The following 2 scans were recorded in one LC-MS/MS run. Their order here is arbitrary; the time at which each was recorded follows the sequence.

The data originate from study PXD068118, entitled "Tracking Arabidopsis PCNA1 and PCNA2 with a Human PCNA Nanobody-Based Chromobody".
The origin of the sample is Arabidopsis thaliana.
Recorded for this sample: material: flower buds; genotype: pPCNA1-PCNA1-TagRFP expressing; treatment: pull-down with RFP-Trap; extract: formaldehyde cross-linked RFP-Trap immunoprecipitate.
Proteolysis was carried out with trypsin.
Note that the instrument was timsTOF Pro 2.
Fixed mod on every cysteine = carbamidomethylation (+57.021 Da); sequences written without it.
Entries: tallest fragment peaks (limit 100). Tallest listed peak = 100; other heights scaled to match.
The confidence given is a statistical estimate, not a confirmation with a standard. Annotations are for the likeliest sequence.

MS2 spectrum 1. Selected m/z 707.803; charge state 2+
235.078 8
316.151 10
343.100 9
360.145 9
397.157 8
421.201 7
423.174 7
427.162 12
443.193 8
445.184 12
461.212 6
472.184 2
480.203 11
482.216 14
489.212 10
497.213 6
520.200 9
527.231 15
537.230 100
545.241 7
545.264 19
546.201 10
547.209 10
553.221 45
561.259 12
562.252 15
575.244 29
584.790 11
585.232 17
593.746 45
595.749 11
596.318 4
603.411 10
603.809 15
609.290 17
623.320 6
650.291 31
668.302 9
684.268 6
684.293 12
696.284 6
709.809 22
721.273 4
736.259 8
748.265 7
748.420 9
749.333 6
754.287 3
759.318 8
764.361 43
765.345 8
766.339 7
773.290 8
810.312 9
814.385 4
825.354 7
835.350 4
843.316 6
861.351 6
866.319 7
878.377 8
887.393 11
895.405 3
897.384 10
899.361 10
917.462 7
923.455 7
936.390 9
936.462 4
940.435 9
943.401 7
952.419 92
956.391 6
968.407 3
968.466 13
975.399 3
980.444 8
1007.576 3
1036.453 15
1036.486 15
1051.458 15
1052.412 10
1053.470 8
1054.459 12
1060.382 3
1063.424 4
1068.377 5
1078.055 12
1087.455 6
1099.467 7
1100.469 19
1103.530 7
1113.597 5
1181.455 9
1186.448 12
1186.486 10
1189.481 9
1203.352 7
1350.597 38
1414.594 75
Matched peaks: 316.151 -> b3, 445.184 -> b4-H2O, 480.203 -> y4, 520.200 -> b5, 537.230 -> y5, 585.232 -> y11-NH3++, 593.746 -> y11++, 650.291 -> y12++, 748.265 -> b7-NH3, 764.361 -> y7, 861.351 -> b8-NH3, 878.377 -> b8, 895.405 -> y8, 952.419 -> y9, 1099.467 -> y10, 1181.455 -> b11, 1186.486 -> y11, 1414.594 -> parent
Suggested sequence: N[+0.9840]LSM[+15.9949]GMNLGN[+0.9840]MSK (prob. 98%)
RT (min): 40.7

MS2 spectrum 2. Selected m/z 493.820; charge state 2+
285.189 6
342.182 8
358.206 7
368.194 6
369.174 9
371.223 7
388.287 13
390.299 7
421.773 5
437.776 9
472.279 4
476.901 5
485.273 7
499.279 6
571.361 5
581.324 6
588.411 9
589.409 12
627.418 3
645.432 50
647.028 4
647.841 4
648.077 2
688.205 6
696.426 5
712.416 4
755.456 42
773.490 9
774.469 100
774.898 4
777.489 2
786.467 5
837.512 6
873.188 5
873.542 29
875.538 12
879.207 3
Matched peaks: 388.287 -> y3, 581.324 -> b6-H2O, 588.411 -> y5, 627.418 -> y6-H2O, 645.432 -> y6, 712.416 -> b7, 774.469 -> y7, 873.542 -> y8
Suggested sequence: LVQ[+0.9840]GSLLKK (prob. 98%)
RT (min): 20.8